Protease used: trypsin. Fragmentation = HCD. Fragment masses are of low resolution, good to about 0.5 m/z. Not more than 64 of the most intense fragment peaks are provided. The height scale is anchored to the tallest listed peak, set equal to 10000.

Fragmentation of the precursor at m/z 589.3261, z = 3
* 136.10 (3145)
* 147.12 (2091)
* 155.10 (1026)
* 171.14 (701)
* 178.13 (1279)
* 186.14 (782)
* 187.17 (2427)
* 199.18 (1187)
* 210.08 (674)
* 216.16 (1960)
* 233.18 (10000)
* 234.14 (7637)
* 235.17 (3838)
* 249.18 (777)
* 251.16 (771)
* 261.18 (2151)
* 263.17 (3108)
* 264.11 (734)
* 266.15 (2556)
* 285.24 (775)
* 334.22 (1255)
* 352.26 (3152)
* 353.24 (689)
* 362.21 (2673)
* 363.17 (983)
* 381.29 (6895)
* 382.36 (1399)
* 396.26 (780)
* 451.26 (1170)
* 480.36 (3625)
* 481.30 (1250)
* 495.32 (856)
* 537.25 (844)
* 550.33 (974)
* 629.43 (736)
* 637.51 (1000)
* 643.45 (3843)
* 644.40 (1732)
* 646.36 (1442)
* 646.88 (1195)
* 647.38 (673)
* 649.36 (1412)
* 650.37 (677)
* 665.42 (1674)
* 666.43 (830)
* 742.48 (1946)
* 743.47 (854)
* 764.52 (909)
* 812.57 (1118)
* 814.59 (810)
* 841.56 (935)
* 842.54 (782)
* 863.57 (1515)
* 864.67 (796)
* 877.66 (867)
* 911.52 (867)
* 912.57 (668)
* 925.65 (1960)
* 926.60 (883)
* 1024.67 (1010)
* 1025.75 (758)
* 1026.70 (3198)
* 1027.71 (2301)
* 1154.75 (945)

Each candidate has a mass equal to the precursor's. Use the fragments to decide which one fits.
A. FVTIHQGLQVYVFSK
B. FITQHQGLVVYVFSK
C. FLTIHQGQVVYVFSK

Chosen: C (FLTIHQGQVVYVFSK). Matched b and y ion counts: 7 for A, 12 for B and 14 for C.

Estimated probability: 0.99
Ions assigned:
136.10,Imm-Y
147.12,y1
216.16,y2-H2O
233.18,a2
261.18,b2
334.22,a3
362.21,b3
381.29,y3
382.36,y3 M+1
480.36,y4
481.30,y4 M+1
637.51,y11-H2O²⁺
643.45,y5
644.40,y5 M+1
646.36,y11²⁺
742.48,y6
743.47,y6 M+1
841.56,y7
925.65,b8
926.60,b8 M+1
1024.67,b9
1025.75,b9 M+1
1026.70,y9
1027.71,y9 M+1
1154.75,y10